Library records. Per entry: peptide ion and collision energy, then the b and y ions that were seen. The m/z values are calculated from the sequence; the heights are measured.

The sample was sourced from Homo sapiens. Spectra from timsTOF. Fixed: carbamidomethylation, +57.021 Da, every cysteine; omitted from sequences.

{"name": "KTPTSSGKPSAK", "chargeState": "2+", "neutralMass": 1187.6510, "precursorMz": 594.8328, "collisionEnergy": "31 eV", "Mz": [305.182, 402.235, 515.282, 587.351, 674.383, 761.415, 787.431, 862.463, 959.516], "I": [87, 59, 45, 39, 24, 34, 34, 72, 100], "label": ["y3+", "y4+", "b5+", "y6+", "y7+", "y8+", "b8+", "y9+", "y10+"]}

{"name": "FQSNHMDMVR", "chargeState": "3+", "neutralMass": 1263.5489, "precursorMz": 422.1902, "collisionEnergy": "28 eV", "Mz": [274.187, 276.134, 394.681, 405.228, 520.255, 559.247, 614.268, 651.295, 788.354, 902.397, 989.429], "I": [14, 51, 100, 54, 89, 46, 32, 55, 24, 64, 5], "label": ["y2+", "b2+", "y6++", "y3+", "y4+", "y9++", "b5+", "y5+", "y6+", "y7+", "y8+"]}

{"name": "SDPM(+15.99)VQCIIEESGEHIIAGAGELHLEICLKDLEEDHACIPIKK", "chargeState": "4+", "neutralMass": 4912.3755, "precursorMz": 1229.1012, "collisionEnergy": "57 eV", "Mz": [275.208, 388.292, 447.154, 485.345, 546.223, 598.429, 674.281, 726.879, 758.459, 829.496, 834.312, 947.396, 1060.480, 1081.582, 1106.061, 1189.523, 1231.133, 1380.707, 1444.736, 1452.752], "I": [16, 47, 52, 100, 63, 54, 60, 47, 6, 36, 19, 29, 31, 34, 64, 40, 22, 52, 42, 27], "label": ["y2+", "y3+", "b4+", "y4+", "b5+", "y5+", "b6+", "y12++", "y6+", "y7+", "b7+", "b8+", "b9+", "y9+", "y18++", "b10+", "y20++", "y23++", "y25++", "y12+"]}

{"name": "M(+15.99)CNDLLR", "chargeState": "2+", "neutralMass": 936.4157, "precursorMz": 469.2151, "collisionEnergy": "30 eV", "Mz": [288.203, 308.073, 401.287, 516.314, 630.357, 790.388], "I": [100, 59, 43, 57, 54, 61], "label": ["y2+", "b2+", "y3+", "y4+", "y5+", "y6+"]}

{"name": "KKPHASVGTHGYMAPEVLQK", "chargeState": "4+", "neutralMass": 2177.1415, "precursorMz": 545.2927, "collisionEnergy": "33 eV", "Mz": [275.171, 487.324, 550.802, 616.366, 713.419, 733.372, 748.446, 805.468, 846.420, 906.516], "I": [92, 47, 72, 85, 12, 68, 44, 31, 48, 100], "label": ["y2+", "y4+", "b11++", "y5+", "y6+", "b14++", "b7+", "b8+", "b16++", "b9+"]}

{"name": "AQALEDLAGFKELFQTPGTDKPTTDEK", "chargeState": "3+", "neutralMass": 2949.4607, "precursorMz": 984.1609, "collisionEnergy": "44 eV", "Mz": [271.140, 384.224, 513.267, 628.294, 690.330, 709.344, 741.378, 782.878, 812.415, 933.452, 958.991, 967.989, 1041.523, 1105.552, 1131.076, 1188.574, 1284.129, 1417.681], "I": [81, 87, 80, 70, 72, 86, 55, 71, 38, 68, 60, 73, 57, 30, 100, 48, 37, 31], "label": ["b3+", "b4+", "b5+", "b6+", "y6+", "y13++", "b7+", "y14++", "b8+", "y8+", "b18++", "y17++", "y18++", "y20++", "b21++", "y11+", "y23++", "y13+"]}

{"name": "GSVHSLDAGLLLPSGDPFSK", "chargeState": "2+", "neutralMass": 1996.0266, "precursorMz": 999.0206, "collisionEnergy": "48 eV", "Mz": [468.220, 478.266, 581.304, 650.314, 696.331, 737.346, 767.368, 824.390, 834.399, 947.483, 1050.558, 1060.567, 1163.642, 1301.710, 1616.853], "I": [55, 47, 47, 39, 25, 18, 45, 53, 66, 96, 39, 20, 100, 46, 39], "label": ["b5+", "y4+", "b6+", "y6+", "b7+", "y7+", "b8+", "b9+", "y8+", "y9+", "b11+", "y10+", "b12+", "y13+", "y16+"]}

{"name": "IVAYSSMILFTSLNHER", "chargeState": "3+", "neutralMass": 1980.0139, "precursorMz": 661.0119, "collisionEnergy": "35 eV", "Mz": [213.160, 555.263, 668.347, 724.372, 752.365, 755.379, 856.427, 884.938, 934.472, 1003.496, 1116.580], "I": [40, 88, 20, 100, 8, 40, 75, 43, 52, 77, 58], "label": ["b2+", "y4+", "y5+", "y12++", "b7+", "y6+", "y7+", "y15++", "y16++", "y8+", "y9+"]}

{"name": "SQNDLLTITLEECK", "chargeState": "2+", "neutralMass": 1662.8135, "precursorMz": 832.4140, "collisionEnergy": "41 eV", "Mz": [445.168, 565.229, 678.313, 779.360, 892.444, 993.492], "I": [85, 69, 100, 73, 51, 34], "label": ["b4+", "y4+", "y5+", "y6+", "y7+", "y8+"]}

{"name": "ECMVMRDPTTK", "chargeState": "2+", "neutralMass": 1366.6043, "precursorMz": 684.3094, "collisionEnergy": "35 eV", "Mz": [248.160, 290.081, 421.121, 446.261, 717.389, 807.331, 848.429, 922.358, 947.498, 1078.538, 1120.458, 1221.506], "I": [72, 100, 67, 40, 18, 8, 28, 30, 26, 56, 52, 45], "label": ["y2+", "b2+", "b3+", "y4+", "y6+", "b6+", "y7+", "b7+", "y8+", "y9+", "b9+", "b10+"]}

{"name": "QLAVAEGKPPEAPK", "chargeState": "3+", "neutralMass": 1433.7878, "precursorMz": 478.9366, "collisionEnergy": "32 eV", "Mz": [242.150, 244.166, 315.203, 319.679, 412.255, 444.245, 476.759, 512.277, 541.298, 561.811, 612.335, 638.351, 766.446, 823.467, 952.510, 1023.547], "I": [21, 36, 39, 21, 18, 16, 35, 40, 59, 30, 20, 100, 25, 39, 10, 19], "label": ["b2+", "y2+", "y3+", "y6++", "b4+", "y4+", "y9++", "y10++", "y5+", "y11++", "b6+", "y6+", "y7+", "y8+", "y9+", "y10+"]}

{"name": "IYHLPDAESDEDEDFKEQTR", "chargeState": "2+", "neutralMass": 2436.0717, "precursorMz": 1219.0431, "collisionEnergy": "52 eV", "Mz": [414.214, 527.298, 739.377, 808.431, 923.458, 939.457, 1052.501, 1167.528], "I": [47, 100, 44, 34, 34, 34, 40, 63], "label": ["b3+", "b4+", "b6+", "y6+", "y7+", "b8+", "y8+", "y9+"]}

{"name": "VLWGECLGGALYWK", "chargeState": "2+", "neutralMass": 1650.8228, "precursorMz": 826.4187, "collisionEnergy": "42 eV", "Mz": [333.192, 456.261, 496.255, 585.303, 609.340, 680.377, 745.334, 794.420, 858.418, 907.504, 1067.534, 1156.582, 1196.577, 1253.598, 1439.678], "I": [85, 12, 78, 100, 38, 10, 71, 92, 41, 77, 94, 66, 88, 71, 30], "label": ["y2+", "b4+", "y3+", "b5+", "y4+", "y5+", "b6+", "y7+", "b7+", "y8+", "y9+", "b11+", "y10+", "y11+", "y12+"]}